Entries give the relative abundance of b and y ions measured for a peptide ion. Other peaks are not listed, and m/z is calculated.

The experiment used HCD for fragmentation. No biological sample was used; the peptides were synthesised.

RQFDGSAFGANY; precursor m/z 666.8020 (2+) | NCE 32
182.081	27	y1
285.167	3	b2
296.124	22	y2
381.680	3	b7++
432.235	4	b3
455.214	6	b8++
483.725	7	b9++
547.262	46	b4
571.251	2	y5
604.284	7	b5
691.316	19	b6
762.353	100	b7
909.421	40	b8
966.443	54	b9
1037.480	63	b10
1151.523	15	b11

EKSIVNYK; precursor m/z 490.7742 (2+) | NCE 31
147.113	28	y1
258.145	7	b2
310.176	19	y2
345.177	3	b3
424.219	29	y3
426.253	18	y7++
523.287	41	y4
636.372	17	y5
671.372	3	b6
723.404	100	y6
834.436	2	b7

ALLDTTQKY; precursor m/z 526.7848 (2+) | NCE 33
182.081	100	y1
185.128	47	b2
298.213	5	b3
310.176	27	y2
438.235	8	y3
491.266	2	y8++
514.287	3	b5
539.282	9	y4
640.330	30	y5
755.357	41	y6
868.441	46	y7
981.525	2	y8